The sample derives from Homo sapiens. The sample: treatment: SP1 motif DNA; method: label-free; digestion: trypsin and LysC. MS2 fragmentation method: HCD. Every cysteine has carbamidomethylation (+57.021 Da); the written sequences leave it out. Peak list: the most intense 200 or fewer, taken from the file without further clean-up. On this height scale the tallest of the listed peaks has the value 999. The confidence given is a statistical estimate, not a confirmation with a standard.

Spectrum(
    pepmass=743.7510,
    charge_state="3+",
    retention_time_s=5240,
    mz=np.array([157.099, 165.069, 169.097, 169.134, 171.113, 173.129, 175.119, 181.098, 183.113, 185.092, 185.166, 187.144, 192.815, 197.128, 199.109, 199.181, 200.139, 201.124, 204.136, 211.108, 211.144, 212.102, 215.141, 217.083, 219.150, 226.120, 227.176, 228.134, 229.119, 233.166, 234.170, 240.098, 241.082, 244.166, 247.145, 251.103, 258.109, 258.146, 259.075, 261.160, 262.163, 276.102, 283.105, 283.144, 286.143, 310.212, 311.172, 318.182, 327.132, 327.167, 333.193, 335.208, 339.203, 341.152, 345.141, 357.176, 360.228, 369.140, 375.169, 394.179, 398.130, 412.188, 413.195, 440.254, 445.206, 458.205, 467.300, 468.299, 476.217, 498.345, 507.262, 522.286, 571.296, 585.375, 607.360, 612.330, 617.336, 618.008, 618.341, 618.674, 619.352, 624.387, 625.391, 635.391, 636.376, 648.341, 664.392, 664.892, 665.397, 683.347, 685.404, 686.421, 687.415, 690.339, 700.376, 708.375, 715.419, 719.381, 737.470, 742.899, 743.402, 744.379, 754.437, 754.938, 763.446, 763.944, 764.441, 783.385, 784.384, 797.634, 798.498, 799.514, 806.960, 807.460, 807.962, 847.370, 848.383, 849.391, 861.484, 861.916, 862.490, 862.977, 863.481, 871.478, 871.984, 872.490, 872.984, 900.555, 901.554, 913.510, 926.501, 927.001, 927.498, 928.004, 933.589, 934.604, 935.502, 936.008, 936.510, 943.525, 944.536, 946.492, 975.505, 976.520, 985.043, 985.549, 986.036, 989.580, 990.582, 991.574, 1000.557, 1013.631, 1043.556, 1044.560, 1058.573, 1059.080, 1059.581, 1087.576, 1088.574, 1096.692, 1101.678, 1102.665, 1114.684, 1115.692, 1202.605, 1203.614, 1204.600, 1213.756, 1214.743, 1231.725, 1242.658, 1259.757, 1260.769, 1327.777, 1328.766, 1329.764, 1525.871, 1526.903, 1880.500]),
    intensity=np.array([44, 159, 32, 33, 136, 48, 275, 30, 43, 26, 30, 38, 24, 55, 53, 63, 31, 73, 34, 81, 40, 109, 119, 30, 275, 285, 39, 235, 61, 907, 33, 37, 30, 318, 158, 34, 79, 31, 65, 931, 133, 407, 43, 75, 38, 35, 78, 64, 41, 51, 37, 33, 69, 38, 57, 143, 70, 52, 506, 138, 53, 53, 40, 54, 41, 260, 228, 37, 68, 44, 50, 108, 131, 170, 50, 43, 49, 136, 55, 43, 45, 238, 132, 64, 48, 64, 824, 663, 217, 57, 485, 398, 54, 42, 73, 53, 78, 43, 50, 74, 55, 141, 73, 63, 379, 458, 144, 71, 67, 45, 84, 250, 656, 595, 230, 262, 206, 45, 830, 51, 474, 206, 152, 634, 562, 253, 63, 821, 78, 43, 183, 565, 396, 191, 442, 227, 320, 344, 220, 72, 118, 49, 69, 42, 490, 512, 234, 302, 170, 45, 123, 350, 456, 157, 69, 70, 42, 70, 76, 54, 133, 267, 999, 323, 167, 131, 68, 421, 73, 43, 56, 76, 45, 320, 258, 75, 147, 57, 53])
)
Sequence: IFVQESPTPQIKPEYLALR
Estimated probability: 0.99
Mods: none
Chemical formula: C104H165N25O29
Calculated mass: 2228.2205 Da
Precursor mass error: +4.8 ppm
Cleavages seen: 12 of 18
Protein match: Polynucleotide 5'-hydroxyl-kinase NOL9 (NOL9, Q5SY16)
Protein positions: 244-262
Fragment annotation: {"175.119": "y1", "233.166": "a2", "234.170": "a2 13C", "261.160": "b2", "262.163": "b2 13C", "286.143": "internal SPT", "327.132": "internal QES-H2O", "327.167": "internal TPQ", "339.203": "internal PQI", "345.141": "internal QES", "357.176": "internal VQE", "360.228": "b3", "440.254": "internal TPQI", "467.300": "internal PQIK", "468.299": "internal PQIK 13C", "617.336": "b5", "635.391": "y5", "664.392": "y11++", "664.892": "y11++ 13C", "665.397": "internal PTPQIK", "754.437": "y13-H2O++", "754.938": "y13-H2O++ 13C", "763.446": "y13++", "763.944": "y13++ 13C", "764.441": "y13++ 13C2", "806.960": "y14++", "807.460": "y14++ 13C", "807.962": "y14++ 13C2", "861.484": "y7", "862.490": "y7 13C", "862.977": "y15-NH3++", "863.481": "y15-NH3++ 13C", "871.478": "y15++", "871.984": "y15++ 13C", "872.490": "y15++ 13C2", "926.501": "y16-H2O++", "927.001": "b16-H2O++", "927.498": "b16-H2O++ 13C", "928.004": "b16-H2O++ 13C2", "935.502": "y16++", "936.008": "y16++ 13C", "936.510": "y16++ 13C2", "976.520": "y17-NH3++", "985.043": "y17++", "985.549": "y17++ 13C", "989.580": "y8", "990.582": "y8 13C", "1058.573": "y18++", "1059.080": "y18++ 13C", "1059.581": "y18++ 13C2", "1102.665": "y9", "1327.777": "y11", "1525.871": "y13"}